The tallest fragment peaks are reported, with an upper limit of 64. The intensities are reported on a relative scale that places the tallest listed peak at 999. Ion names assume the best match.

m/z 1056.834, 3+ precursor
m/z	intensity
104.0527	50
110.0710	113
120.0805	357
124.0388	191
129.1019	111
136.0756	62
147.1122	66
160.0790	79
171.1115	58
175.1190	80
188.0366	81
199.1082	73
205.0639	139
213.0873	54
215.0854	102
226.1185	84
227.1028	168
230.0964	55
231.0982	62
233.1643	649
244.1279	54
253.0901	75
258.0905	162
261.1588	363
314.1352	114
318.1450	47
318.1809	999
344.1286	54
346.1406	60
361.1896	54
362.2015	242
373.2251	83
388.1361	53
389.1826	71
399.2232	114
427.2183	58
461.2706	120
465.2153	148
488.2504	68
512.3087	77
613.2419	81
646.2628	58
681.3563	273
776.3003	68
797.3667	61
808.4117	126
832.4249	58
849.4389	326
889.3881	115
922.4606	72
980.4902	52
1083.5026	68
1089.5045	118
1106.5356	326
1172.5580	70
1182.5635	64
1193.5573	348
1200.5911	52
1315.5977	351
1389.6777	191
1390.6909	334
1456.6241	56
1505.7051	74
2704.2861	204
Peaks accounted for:
147.11  y1 +K
362.20  y3 +TN
461.27  y4 +V
681.36  y6 +GY
849.44  y8 +PA
1106.54  y10 +PC(+57.02)
1193.56  y11 +S
1389.68  y13 +PV
2704.29  y24
261.16  b2 +FI
318.18  b3 +G
465.22  b4 +M(+15.99)
129.10  y1-18
244.13  y2-17
832.42  y8-17
1089.50  y10-17
233.16  a2
171.11  internal-IG
199.11  internal-PE-28
205.06  internal-GM(+15.99)
213.09  internal-DP
226.12  internal-PAG
227.10  internal-PE
230.10  internal-PC(+57.02)-28
253.09  internal-HD
258.09  internal-PC(+57.02)
314.14  internal-PES
318.15  internal-IGM(+15.99)
389.18  internal-PAGY
427.22  internal-PESL
488.25  internal-PAGYV
646.26  internal-PC(+57.02)PAGY
104.05  M immonium
110.07  H immonium
120.08  F immonium
136.08  Y immonium
Proposed peptide: FIGM(+15.99)PESLLYC(+57.02)SLHDPVSPC(+57.02)PAGYVTNK, 90%
PTMs: oxidation on M4, carbamidomethylation on C11 and carbamidomethylation on C20; Elemental formula: C141H214N34O43S3; Intensity explained: 70%; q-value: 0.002; Measured neutral mass: 3167.480 Da; Order not shown by the fragments: F1-I2, P5-D15, P16-V17, P19-C20, P21-A22, G23-Y24, T26-N27

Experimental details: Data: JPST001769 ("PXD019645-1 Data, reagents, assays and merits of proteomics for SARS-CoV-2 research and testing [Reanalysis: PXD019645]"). Cell line proteomes, likely fractionated for deep coverage and in part stable isotope labelled; LC-MS/MS on Orbitrap Fusion Lumos; reprocessed with MaxQuant. The sample was digested using trypsin. The data come from Orbitrap Fusion Lumos.